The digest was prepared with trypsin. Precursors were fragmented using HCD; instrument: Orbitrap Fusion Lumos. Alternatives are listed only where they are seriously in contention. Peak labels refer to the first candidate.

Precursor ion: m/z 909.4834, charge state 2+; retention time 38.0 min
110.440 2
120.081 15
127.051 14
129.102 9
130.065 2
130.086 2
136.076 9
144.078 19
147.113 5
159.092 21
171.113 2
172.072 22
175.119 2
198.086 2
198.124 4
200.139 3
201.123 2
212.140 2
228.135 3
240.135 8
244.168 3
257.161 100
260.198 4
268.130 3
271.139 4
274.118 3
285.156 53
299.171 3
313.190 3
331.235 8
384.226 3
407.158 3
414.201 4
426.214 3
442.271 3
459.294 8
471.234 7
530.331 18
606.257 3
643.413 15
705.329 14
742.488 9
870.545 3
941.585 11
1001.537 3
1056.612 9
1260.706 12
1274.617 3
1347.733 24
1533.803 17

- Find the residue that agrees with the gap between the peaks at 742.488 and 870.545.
  A gap of 128.057 fits glutamine (Q), residue mass 128.059.

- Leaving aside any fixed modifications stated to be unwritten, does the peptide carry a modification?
  Yes, as follows: carbamidomethylation on the N-terminus.

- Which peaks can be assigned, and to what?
  147.113 (y1), 260.198 (y2), 331.235 (y3), 459.294 (y4), 530.331 (y5), 643.413 (y6), 742.488 (y7), 870.545 (y8), 941.585 (y9), 1056.612 (y10), 1260.706 (y12), 1347.733 (y13), 1533.803 (y14), 172.072 (b1), 285.156 (b2), 471.234 (b3), 129.102 (y1-H2O), 130.086 (y1-NH3), 442.271 (y4-NH3), 268.130 (b2-NH3), 144.078 (a1), 257.161 (a2), 200.139 (int. QV-CO), 228.135 (int. QV), 271.139 (int. AQA), 274.118 (int. WS), 299.171 (int. AQV), 313.190 (int. IAQ), 384.226 (int. IAQA), 407.158 (int. SGFD), 414.201 (int. DAQV), 120.081 (F immonium), 159.092 (W immonium)

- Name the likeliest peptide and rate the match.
  (cam)-NLWSGFDAQVIAQALK, fairly high

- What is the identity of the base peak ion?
  The identity of the m/z 257.161 peak is a2: the first 2 residues (NL), charge 1+, minus CO.

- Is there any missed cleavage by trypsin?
  Count: 0.

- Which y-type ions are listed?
  y1, y2, y3, y4, y5, y6, y7, y8, y9, y10, y12, y13 and y14.